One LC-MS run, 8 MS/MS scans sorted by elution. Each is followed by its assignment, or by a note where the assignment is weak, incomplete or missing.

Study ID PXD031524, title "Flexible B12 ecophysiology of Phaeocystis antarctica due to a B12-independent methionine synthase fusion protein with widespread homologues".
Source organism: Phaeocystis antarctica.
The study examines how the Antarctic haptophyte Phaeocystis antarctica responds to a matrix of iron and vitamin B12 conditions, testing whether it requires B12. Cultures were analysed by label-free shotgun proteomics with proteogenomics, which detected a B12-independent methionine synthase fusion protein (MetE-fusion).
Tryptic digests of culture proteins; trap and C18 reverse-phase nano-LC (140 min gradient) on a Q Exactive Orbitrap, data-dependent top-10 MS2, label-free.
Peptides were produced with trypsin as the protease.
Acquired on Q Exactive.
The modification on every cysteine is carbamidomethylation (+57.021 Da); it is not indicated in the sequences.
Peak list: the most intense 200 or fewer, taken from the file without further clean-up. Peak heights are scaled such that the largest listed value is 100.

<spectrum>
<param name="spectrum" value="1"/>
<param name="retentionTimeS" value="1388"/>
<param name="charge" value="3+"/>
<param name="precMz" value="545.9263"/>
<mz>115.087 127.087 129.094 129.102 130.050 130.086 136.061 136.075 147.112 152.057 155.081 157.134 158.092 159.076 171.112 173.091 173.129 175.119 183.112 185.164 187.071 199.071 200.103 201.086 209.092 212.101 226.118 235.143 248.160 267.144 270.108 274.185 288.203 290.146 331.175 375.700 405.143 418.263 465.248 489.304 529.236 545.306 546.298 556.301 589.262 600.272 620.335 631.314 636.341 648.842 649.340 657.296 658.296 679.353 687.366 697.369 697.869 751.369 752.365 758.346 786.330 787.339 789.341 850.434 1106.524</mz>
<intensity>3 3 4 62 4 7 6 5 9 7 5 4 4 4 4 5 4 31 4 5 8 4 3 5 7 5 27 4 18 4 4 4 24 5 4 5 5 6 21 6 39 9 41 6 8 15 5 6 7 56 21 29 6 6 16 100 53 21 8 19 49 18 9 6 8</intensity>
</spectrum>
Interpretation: no reliable match

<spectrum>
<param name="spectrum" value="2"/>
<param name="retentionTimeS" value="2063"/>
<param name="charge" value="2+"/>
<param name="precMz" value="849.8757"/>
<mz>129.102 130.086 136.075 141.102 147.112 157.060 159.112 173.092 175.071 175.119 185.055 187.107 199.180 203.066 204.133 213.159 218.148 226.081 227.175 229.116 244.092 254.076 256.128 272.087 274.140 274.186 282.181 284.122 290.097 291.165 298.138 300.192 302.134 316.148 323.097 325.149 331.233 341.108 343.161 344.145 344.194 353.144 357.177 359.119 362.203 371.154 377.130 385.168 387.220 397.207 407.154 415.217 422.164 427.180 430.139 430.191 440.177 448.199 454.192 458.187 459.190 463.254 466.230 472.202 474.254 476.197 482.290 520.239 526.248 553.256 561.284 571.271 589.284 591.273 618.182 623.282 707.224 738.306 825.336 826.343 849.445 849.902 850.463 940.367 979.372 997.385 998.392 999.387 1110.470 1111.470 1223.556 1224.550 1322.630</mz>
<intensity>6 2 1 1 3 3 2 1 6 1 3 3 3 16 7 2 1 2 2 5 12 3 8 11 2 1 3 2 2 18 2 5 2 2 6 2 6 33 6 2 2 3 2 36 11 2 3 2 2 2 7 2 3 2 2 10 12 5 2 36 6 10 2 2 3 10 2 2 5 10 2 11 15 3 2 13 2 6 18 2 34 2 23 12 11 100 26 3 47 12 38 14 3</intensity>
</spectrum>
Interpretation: unknown

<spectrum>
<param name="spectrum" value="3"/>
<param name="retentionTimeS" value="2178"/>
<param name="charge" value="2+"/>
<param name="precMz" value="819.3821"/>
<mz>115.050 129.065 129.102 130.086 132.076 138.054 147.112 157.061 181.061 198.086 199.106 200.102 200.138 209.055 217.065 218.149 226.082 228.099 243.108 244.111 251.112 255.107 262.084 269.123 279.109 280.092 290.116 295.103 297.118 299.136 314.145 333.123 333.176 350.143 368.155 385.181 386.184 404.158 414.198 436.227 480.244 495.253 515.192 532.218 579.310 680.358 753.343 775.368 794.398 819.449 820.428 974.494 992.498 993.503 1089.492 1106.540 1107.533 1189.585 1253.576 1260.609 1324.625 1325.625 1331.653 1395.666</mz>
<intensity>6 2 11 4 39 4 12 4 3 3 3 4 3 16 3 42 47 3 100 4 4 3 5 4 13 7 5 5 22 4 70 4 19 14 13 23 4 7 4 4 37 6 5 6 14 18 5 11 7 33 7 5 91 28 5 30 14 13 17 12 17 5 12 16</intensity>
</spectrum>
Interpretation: no confident match

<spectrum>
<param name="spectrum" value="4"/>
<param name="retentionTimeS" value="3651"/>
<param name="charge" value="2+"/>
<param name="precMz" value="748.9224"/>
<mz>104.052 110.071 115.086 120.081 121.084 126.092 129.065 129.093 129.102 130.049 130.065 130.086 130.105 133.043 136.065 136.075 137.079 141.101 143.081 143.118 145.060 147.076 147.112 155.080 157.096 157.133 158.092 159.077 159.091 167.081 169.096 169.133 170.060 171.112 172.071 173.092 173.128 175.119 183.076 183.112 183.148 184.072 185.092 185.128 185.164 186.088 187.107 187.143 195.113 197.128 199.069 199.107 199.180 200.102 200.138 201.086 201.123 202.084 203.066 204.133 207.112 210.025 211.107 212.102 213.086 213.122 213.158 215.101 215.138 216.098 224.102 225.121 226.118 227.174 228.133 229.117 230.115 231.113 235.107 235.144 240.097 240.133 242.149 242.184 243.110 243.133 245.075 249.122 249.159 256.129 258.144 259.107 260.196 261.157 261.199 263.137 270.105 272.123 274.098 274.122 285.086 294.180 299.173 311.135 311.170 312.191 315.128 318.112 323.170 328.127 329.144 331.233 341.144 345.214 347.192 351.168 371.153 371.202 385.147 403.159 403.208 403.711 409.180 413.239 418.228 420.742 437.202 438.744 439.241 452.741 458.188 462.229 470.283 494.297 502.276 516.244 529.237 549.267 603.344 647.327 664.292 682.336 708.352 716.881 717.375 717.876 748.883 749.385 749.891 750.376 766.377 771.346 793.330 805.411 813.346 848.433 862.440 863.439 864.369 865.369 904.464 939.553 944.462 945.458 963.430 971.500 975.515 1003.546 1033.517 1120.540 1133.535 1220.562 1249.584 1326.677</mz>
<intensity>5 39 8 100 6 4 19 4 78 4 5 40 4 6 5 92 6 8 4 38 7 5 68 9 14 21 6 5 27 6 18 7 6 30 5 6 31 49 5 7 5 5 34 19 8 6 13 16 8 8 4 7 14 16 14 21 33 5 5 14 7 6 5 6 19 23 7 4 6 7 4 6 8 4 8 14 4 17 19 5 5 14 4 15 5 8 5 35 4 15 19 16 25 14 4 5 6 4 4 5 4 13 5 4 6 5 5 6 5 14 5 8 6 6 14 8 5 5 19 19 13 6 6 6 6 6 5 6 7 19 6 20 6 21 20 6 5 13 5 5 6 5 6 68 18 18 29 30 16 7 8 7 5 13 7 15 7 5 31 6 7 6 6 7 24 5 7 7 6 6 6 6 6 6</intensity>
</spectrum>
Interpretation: no reliable match

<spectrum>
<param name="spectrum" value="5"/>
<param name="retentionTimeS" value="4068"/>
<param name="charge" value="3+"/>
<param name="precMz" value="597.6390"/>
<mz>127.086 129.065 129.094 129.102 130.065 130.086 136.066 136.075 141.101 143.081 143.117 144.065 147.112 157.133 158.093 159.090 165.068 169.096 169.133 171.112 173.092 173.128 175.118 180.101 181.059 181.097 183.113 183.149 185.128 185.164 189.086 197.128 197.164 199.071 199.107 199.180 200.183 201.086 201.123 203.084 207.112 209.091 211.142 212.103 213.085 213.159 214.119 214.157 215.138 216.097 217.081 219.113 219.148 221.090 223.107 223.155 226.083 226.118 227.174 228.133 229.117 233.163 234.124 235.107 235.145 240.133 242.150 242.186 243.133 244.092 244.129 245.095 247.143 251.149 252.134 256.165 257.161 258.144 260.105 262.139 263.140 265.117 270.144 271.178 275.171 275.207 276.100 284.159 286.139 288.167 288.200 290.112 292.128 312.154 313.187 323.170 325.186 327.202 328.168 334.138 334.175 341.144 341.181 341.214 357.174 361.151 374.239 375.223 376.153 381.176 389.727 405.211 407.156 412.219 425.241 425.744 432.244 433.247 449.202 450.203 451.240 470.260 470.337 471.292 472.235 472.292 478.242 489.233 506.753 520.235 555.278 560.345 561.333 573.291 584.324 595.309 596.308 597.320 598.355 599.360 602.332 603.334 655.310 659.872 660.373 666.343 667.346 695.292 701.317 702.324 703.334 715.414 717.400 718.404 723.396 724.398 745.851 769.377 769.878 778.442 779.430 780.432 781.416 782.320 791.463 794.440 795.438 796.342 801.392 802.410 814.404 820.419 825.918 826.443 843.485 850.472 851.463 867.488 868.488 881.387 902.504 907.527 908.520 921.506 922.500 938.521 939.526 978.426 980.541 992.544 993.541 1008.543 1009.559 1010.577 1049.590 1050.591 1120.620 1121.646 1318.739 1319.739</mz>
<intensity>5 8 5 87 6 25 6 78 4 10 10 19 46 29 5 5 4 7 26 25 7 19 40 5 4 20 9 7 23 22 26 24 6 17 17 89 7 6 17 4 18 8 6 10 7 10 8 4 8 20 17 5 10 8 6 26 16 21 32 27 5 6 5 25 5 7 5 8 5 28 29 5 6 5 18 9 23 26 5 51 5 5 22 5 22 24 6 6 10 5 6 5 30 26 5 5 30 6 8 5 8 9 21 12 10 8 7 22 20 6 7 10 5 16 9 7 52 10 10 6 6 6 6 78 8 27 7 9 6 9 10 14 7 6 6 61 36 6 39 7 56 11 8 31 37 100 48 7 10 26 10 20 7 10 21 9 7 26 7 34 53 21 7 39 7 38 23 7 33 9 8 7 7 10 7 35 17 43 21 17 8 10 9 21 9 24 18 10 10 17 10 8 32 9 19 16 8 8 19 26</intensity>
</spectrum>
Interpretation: DTIKDEVM(ox)QIMPVQK
Certainty: 0.99
Lower-ranked matches: nothing close
Peaks accounted for:
- 147.112: y1
- 275.171: y2
- 374.239: y3
- 471.292: y4
- 602.332: y5
- 715.414: y6
- 217.081: b2
- 573.291: b5
- 702.324: b6
- 801.392: b7
- 129.102: y1-H2O
- 130.086: y1-NH3
- 257.161: y2-H2O
- 258.144: y2-NH3
- 826.443: y7-NH3
- 199.071: b2-H2O
- 312.154: b3-H2O
- 555.278: b5-H2O
- 189.086: a2
- 472.292: y4 iso1
- 603.334: y5 iso1
- 703.334: b6 iso1

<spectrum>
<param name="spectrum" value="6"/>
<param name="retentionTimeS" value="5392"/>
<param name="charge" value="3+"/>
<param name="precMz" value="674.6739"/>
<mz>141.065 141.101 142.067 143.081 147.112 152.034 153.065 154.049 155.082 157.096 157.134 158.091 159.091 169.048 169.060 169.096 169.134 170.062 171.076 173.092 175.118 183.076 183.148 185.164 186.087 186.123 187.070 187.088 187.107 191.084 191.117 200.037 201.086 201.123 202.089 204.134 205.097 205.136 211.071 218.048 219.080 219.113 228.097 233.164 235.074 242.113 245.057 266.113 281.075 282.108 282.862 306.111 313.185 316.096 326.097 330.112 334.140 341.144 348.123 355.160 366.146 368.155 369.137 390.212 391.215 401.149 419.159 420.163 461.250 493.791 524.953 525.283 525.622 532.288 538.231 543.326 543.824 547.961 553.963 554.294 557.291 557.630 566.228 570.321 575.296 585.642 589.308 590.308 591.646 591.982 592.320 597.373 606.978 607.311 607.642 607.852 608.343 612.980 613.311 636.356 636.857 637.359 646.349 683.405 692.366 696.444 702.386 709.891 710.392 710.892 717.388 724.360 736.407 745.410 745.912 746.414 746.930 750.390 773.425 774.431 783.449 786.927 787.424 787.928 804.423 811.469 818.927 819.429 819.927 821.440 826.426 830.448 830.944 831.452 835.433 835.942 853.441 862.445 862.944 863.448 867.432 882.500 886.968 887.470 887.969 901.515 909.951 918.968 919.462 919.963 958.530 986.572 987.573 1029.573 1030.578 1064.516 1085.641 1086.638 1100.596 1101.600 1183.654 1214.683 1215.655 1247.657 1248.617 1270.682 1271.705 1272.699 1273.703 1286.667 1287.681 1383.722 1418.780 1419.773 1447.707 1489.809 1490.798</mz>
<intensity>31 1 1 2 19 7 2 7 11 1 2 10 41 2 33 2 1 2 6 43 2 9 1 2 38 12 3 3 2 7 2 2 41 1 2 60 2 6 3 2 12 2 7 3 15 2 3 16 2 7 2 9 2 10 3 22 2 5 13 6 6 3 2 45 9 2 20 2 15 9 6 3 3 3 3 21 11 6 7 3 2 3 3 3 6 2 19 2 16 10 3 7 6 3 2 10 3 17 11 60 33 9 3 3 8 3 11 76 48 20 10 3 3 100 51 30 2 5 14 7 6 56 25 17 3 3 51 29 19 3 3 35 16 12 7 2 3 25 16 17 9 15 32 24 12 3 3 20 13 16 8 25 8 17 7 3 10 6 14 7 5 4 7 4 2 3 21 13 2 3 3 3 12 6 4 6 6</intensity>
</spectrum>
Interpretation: no reliable match

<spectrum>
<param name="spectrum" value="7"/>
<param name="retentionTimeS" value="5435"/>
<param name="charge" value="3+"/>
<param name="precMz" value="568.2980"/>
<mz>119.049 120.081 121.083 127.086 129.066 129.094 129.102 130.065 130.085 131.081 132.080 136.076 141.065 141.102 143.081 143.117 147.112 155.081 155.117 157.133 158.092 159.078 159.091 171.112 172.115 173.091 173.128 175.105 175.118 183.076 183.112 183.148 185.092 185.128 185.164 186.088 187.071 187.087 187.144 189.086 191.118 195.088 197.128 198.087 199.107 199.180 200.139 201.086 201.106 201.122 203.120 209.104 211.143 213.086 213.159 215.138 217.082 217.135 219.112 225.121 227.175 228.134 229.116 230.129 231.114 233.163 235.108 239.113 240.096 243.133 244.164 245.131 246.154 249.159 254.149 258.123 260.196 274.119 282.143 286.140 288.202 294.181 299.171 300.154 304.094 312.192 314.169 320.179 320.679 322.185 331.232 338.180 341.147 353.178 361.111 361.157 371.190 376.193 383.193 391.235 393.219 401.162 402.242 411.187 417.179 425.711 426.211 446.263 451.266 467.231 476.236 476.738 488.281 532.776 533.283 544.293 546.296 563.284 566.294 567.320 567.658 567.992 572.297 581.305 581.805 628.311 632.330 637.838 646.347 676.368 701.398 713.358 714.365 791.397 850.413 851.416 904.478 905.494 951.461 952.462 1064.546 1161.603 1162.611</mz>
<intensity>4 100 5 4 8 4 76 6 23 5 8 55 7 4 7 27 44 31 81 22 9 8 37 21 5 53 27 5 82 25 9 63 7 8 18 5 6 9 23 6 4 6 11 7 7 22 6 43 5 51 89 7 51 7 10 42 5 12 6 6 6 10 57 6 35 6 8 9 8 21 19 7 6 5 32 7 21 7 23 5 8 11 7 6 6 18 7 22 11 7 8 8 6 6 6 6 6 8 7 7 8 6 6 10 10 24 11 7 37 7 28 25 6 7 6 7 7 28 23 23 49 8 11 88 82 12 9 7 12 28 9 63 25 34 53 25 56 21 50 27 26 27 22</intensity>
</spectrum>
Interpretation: no peptide assigned
A peptide near this m/z would explain some peaks: VMLDIGDMLK, 2+, precursor 567.80. Ions: y1 147.112, b2 231.114, y2 260.196, y3 391.235, y5 563.284, y6 676.368, y7 791.397, y8 904.478

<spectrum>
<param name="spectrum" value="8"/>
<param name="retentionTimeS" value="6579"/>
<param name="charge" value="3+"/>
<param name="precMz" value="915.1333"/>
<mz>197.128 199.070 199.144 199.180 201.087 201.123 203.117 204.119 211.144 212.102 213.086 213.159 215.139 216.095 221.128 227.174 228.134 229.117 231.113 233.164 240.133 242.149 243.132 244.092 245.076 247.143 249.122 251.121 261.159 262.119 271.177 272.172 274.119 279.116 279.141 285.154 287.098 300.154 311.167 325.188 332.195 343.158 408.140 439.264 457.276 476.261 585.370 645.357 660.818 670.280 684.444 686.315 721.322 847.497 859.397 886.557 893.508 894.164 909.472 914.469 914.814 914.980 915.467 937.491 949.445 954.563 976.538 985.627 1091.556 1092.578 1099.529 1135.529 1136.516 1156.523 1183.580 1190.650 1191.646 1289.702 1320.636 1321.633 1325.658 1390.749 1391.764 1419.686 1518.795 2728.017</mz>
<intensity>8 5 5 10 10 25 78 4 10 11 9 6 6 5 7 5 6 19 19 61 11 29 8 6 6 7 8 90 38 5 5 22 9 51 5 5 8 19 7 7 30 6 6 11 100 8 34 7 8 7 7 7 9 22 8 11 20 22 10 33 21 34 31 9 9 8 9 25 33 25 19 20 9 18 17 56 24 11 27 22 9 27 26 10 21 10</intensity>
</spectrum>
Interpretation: unknown